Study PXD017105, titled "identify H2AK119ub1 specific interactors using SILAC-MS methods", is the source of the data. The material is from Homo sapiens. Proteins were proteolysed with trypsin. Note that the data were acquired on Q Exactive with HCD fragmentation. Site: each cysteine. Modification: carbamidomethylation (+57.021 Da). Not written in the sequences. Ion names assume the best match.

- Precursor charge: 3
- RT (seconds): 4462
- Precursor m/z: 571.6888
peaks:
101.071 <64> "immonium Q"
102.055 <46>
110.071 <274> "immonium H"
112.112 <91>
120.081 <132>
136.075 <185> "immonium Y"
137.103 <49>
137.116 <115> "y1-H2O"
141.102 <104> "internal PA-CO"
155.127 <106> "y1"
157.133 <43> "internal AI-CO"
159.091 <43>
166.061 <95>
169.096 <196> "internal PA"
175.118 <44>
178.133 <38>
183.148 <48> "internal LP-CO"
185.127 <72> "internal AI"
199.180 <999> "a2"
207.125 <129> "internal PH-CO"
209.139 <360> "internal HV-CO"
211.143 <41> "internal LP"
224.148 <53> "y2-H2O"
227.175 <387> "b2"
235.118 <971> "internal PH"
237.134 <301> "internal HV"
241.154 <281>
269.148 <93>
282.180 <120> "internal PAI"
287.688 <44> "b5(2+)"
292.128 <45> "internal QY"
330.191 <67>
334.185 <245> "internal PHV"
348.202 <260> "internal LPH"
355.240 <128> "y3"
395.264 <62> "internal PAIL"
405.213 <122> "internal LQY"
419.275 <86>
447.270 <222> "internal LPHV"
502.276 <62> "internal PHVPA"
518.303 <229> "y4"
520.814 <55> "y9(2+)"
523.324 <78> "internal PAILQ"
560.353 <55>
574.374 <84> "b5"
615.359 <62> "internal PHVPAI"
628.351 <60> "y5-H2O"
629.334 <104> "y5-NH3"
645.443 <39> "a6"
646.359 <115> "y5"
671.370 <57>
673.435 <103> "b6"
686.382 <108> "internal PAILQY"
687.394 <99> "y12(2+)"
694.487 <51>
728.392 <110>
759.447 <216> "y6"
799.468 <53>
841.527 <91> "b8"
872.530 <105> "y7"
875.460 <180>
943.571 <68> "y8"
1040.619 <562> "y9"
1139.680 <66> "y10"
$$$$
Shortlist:
  LILPHVPAILQYLSK(+8.01) - very strong
Modifications: a heavy SILAC label on K15
Calculated mass: 1712.0480 Da
Precursor error: -2.0 ppm
Cleavages seen: 11 of 14
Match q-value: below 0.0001
From protein: Small subunit processome component 20 homolog (UTP20, O75691)
Position in protein: 1298-1312
Taxon: Homo sapiens
Measured neutral mass: 1712.045 Da
Order not shown by the fragments: P4-H5, L13-S14